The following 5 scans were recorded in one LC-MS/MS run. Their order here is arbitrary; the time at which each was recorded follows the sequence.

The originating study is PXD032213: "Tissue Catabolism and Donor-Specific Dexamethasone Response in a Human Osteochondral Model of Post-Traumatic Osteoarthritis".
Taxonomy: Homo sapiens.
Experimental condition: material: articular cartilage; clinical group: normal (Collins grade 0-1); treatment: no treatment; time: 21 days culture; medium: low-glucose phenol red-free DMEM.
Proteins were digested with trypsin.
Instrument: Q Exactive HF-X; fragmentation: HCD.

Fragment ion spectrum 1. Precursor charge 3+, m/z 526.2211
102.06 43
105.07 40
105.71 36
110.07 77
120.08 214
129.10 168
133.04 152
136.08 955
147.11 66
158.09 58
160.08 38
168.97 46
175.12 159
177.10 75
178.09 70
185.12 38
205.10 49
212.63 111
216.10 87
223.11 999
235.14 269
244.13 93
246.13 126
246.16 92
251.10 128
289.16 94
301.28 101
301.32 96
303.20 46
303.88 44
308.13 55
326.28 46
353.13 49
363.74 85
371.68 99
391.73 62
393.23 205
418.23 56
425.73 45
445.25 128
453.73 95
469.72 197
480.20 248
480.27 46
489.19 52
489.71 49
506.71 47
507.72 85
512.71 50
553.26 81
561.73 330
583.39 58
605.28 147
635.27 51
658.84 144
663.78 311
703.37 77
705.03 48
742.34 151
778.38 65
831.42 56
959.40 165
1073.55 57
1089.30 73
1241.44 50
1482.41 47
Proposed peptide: SYGFYGC(cam)HC(cam)GVGGR
P(correct): 0.99
Peak annotations: 175.12 is y1+; 289.16 is y3+; 445.25 is y5+; 605.28 is y6+; 742.34 is y7+; 371.68 is y7++; 959.40 is y9+; 480.20 is y9++; 561.73 is y10++; 635.27 is y11++; 663.78 is y12++; 251.10 is b2+; 308.13 is b3+; 158.09 is y1-NH3+; 223.11 is a2+; 177.10 is GF-CO internal; 205.10 is GF internal; 110.07 is H immonium; 120.08 is F immonium; 133.04 is C(cam) immonium; 136.08 is Y immonium
RT (min): 32.2

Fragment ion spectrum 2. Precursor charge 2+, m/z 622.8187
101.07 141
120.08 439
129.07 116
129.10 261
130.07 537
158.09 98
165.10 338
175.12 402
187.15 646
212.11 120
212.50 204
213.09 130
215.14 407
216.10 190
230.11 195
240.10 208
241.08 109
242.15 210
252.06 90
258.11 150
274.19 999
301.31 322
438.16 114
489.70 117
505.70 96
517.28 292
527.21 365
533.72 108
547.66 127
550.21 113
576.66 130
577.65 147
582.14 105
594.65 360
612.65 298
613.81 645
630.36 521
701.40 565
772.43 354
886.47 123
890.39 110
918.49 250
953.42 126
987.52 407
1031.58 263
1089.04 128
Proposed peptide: QETNAALQDVR
P(correct): 0.99
Peak annotations: 175.12 is y1+; 274.19 is y2+; 517.28 is y4+; 630.36 is y5+; 701.40 is y6+; 772.43 is y7+; 886.47 is y8+; 987.52 is y9+; 258.11 is b2+; 158.09 is y1-NH3+; 240.10 is b2-H2O+; 241.08 is b2-NH3+; 527.21 is b5-NH3+; 953.42 is b9-H2O+; 101.07 is a1+; 230.11 is a2+; 613.81 is precursor-H2O++; 216.10 is TN internal; 242.15 is LQ internal
RT (min): 43.0

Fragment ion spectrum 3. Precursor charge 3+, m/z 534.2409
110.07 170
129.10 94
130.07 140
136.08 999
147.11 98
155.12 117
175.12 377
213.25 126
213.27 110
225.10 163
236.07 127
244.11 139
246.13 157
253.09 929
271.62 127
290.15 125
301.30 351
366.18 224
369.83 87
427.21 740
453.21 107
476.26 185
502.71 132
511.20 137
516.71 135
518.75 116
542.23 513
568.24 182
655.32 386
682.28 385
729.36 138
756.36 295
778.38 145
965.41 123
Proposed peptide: DHLSDNYTLDHDR
P(correct): 0.99
Peak annotations: 175.12 is y1+; 290.15 is y2+; 427.21 is y3+; 542.23 is y4+; 271.62 is y4++; 655.32 is y5+; 756.36 is y6+; 253.09 is b2+; 366.18 is b3+; 453.21 is b4+; 568.24 is b5+; 682.28 is b6+; 225.10 is a2+; 110.07 is H immonium; 136.08 is Y immonium
RT (min): 24.3

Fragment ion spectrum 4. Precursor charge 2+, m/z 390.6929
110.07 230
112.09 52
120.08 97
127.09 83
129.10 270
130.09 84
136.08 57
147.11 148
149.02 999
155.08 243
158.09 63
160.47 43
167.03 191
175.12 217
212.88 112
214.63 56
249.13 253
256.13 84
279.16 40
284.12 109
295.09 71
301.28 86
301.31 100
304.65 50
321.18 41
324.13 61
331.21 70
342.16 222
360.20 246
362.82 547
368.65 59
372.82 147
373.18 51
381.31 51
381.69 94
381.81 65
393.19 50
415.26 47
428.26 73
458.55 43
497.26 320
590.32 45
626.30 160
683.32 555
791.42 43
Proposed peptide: PGEHGQR
P(correct): 0.98
Peak annotations: 175.12 is y1+; 360.20 is y3+; 497.26 is y4+; 249.13 is y4++; 626.30 is y5+; 683.32 is y6+; 342.16 is y6++; 155.08 is b2+; 284.12 is b3+; 158.09 is y1-NH3+; 304.65 is y5-H2O++; 127.09 is a2+; 256.13 is a3+; 381.69 is precursor-H2O++; 324.13 is GEH internal; 110.07 is H immonium; 112.09 is R-NH3 immonium
RT (min): 12.8

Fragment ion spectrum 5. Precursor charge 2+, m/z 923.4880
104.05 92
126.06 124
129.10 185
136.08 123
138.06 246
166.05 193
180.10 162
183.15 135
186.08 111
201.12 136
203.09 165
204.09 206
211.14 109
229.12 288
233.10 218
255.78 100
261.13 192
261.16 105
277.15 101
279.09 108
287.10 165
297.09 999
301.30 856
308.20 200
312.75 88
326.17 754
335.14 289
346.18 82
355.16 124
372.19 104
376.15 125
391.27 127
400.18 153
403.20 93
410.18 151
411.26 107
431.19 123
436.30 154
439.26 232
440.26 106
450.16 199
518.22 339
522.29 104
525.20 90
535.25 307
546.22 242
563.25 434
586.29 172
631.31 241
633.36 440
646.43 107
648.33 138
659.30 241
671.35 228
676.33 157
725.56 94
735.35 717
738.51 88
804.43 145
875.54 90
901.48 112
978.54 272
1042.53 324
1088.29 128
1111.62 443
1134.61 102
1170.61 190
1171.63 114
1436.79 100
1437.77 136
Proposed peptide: LDGNYLKPPIPLDLMM(ox)
P(correct): 0.95
Peak annotations: 166.05 is y1+; 297.09 is y2+; 410.18 is y3+; 525.20 is y4+; 735.35 is y6+; 1042.53 is y9+; 1170.61 is y10+; 229.12 is b2+; 400.18 is b4+; 563.25 is b5+; 676.33 is b6+; 804.43 is b7+; 901.48 is b8+; 1111.62 is b10+; 1436.79 is b13+; 233.10 is y2-CH4SO+; 279.09 is y2-H2O+; 346.18 is y3-CH4SO+; 671.35 is y6-CH4SO+; 978.54 is y9-CH4SO+; 633.36 is y11-H2O++; 546.22 is b5-NH3+; 659.30 is b6-NH3+; 201.12 is a2+; 372.19 is a4+; 535.25 is a5+; 287.10 is DGN internal; 308.20 is PPI internal; 326.17 is PLD internal; 335.14 is GNY internal; 439.26 is IPLD internal; 450.16 is DGNY internal; 104.05 is M immonium; 136.08 is Y immonium
RT (min): 108.8